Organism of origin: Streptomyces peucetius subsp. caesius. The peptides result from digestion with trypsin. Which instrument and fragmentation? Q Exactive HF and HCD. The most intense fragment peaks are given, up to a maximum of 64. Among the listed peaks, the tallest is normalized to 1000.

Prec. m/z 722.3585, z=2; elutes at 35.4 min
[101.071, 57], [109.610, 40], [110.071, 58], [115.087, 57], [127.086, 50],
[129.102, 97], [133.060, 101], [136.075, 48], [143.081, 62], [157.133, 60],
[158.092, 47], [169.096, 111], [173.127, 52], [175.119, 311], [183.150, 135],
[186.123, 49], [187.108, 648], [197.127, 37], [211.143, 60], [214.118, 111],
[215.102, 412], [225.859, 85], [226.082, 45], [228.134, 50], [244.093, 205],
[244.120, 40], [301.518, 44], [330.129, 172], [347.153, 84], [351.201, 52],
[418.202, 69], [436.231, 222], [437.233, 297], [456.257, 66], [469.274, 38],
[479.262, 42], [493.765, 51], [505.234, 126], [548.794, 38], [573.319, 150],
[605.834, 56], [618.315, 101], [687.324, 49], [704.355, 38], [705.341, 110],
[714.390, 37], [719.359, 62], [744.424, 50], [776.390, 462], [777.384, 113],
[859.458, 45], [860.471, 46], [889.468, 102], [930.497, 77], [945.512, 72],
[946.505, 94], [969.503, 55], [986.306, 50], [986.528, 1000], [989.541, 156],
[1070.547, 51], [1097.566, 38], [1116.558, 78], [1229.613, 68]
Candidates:
1) DVDQPIGTLSGGER (high)
Theoretical neutral mass: 1442.7001 Da
Share of listed intensity explained: 59%
Backbone bonds with an ion: 10 of 13
Organism: Streptomyces peucetius
Order not fixed by the main ion series: D1-V2, G11-E13
Peaks accounted for:
[101.071, 57] "imm. Q", [109.610, 40] "?", [110.071, 58] "?", [115.087, 57] "?", [127.086, 50] "?",
[129.102, 97] "?", [133.060, 101] "?", [136.075, 48] "?", [143.081, 62] "?", [157.133, 60] "?",
[158.092, 47] "y1-NH3+", [169.096, 111] "?", [173.127, 52] "?", [175.119, 311] "y1+", [183.150, 135] "internal PI-CO",
[186.123, 49] "?", [187.108, 648] "a2+", [197.127, 37] "?", [211.143, 60] "internal PI", [214.118, 111] "?",
[215.102, 412] "b2+", [225.859, 85] "?", [226.082, 45] "?", [228.134, 50] "?", [244.093, 205] "internal DQ",
[244.120, 40] "?", [301.518, 44] "?", [330.129, 172] "b3+", [347.153, 84] "?", [351.201, 52] "?",
[418.202, 69] "y4+", [436.231, 222] "y9-H2O++", [437.233, 297] "?", [456.257, 66] "?", [469.274, 38] "?",
[479.262, 42] "?", [493.765, 51] "y10++", [505.234, 126] "y5+", [548.794, 38] "y11-H2O++", [573.319, 150] "?",
[605.834, 56] "?", [618.315, 101] "y6+", [687.324, 49] "?", [704.355, 38] "?", [705.341, 110] "?",
[714.390, 37] "?", [719.359, 62] "y7+", [744.424, 50] "?", [776.390, 462] "y8+", [777.384, 113] "?",
[859.458, 45] "?", [860.471, 46] "?", [889.468, 102] "y9+", [930.497, 77] "?", [945.512, 72] "?",
[946.505, 94] "?", [969.503, 55] "y10-NH3+", [986.306, 50] "?", [986.528, 1000] "y10+", [989.541, 156] "?",
[1070.547, 51] "?", [1097.566, 38] "y11-NH3+", [1116.558, 78] "?", [1229.613, 68] "y12+"